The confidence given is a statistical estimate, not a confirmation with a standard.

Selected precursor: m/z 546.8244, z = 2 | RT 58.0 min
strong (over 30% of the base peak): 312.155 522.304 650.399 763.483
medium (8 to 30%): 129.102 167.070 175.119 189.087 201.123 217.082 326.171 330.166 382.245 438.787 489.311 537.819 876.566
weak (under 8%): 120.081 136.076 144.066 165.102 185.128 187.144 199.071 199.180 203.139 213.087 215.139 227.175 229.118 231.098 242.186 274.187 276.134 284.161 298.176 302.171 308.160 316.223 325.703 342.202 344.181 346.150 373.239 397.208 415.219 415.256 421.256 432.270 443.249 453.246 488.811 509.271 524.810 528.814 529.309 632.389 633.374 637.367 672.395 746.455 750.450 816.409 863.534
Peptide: DTLIKTFVR, probability 99%
Elemental formula: C50H85N13O14
Error: +0.3 ppm
Matched intensity: 76%
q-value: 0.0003
Source protein: Protein unc-13 homolog B (UNC13B, O14795)
Organism: Homo sapiens
Order taken from the database: none
Peak labels:
120.081: imm. F
175.119: y1
187.144: internal-TL-CO
189.087: a2
199.071: b2-H2O
199.180: internal-LI-CO
215.139: internal-TL
217.082: b2
227.175: internal-LI
242.186: internal-IK
274.187: y2
302.171: a3
312.155: b3-H2O
325.703: y5^2
330.166: b3
373.239: y6-H2O^2
382.245: y6^2
415.256: a4
421.256: y3
438.787: y7^2
443.249: b4
489.311: y8^2
522.304: y4
537.819: precursor-H2O^2
632.389: y5-H2O
633.374: y5-NH3
650.399: y5
672.395: b6
746.455: y6-NH3
763.483: y6
876.566: y7

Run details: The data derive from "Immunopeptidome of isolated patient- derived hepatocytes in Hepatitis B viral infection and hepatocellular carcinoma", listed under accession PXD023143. In terms of species, the sample is from Homo sapiens. The sample: extract: HLA-I bound peptides (immunoprecipitation). Enzyme: none (no digestion step). MS2 spectra: HCD, acquired on Orbitrap Fusion Lumos.